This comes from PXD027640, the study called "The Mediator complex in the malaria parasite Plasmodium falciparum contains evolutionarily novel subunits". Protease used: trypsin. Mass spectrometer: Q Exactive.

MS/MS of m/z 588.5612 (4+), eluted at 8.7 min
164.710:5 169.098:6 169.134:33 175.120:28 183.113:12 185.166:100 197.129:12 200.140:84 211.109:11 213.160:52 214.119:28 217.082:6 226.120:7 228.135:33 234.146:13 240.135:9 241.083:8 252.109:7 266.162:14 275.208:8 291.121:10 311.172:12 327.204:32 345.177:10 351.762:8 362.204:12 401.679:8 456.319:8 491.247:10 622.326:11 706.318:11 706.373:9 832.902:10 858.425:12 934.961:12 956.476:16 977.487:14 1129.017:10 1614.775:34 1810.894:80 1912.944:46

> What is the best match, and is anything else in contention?
IVNITPVNEEHKAEASKEQSK
Reliability: 0.99

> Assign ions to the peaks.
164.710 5 none
169.098 6 none
169.134 33 int PV-28
175.120 28 none
183.113 12 none
185.166 100 a2
197.129 12 int PV
200.140 84 int KA
211.109 11 none
213.160 52 b2
214.119 28 int VN
217.082 6 none
226.120 7 none
228.135 33 int NI
234.146 13 y2
240.135 9 none
241.083 8 none
252.109 7 none
266.162 14 int HK
275.208 8 none
291.121 10 none
311.172 12 int PVN
327.204 32 b3
345.177 10 y3-17
351.762 8 none
362.204 12 y3
401.679 8 none
456.319 8 none
491.247 10 y4
622.326 11 none
706.318 11 int PVNEEH
706.373 9 y6
832.902 10 none
858.425 12 none
934.961 12 none
956.476 16 y17^2+
977.487 14 y9
1129.017 10 none
1614.775 34 y14
1810.894 80 y16
1912.944 46 none

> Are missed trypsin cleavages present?
2 (after K12 and K17).

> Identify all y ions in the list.
y2, y3, y4, y6, y9, y14, y16 and y17.

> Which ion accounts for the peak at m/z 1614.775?
m/z 1614.775 is assigned as y14, that is, the last 14 residues (NEEHKAEASKEQSK), charge 1+.

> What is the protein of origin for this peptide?
Membrane associated histidine-rich protein 2 (PF3D7_1353200, Q8IDG8), residues 104 to 124.